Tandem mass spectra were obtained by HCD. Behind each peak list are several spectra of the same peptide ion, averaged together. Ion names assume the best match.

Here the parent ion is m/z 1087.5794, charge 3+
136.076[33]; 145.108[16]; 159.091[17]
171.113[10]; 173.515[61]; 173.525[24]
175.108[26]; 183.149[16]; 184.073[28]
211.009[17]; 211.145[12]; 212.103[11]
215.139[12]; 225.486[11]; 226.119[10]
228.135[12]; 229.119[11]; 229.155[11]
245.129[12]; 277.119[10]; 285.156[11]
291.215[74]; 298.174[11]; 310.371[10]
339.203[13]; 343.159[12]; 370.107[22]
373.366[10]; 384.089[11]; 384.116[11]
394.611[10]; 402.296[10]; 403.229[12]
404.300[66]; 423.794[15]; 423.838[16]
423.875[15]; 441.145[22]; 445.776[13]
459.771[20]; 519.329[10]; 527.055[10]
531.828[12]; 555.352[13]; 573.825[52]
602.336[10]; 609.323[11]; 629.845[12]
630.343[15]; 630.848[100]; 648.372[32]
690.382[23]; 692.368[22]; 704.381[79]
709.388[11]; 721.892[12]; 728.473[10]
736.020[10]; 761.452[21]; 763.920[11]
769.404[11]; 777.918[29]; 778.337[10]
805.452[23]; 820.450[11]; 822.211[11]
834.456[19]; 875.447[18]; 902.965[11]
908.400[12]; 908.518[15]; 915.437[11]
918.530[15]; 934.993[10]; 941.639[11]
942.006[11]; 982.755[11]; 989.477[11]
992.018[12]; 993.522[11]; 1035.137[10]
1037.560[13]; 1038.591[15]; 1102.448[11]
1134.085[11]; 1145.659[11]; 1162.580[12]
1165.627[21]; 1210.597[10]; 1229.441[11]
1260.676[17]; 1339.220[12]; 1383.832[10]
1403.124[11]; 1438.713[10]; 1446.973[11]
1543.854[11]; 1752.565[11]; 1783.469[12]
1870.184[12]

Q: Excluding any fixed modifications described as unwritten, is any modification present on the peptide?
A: Yes, record an iTRAQ 4-plex tag on the N-terminus, an iTRAQ 4-plex tag on K1, carbamidomethylation on C2 and an iTRAQ 4-plex tag on K23.

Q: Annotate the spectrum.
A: y_1 291.22, y_2 404.30, y_3 519.33, y_4 648.37, y_5 761.45, y_6 908.52, y_7 1037.56, y_8 1165.63, b_3 692.37, b_4 805.45, b_4++ 403.23, b_5 918.53, b_5++ 459.77, b_7++ 573.83, b_8 1260.68, b_8++ 630.85, b_9++ 704.38, b_10++ 777.92, b_11++ 834.46, b_13++ 934.99, b_14++ 992.02, b_10-NH3++ 769.40, internal NI 228.14, internal DL 229.12, internal EF 277.12, internal IDN 343.16, intact tag 145.11

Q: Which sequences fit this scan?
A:
- [iTRAQ4plex]-K[iTRAQ4plex]C[Carbamidomethyl]DLLIDNFFLSNNIQEFIEDIK[iTRAQ4plex] (near certain, 99%)

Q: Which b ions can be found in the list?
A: b3, b4, b5, b7, b8, b9, b10, b11, b13 and b14.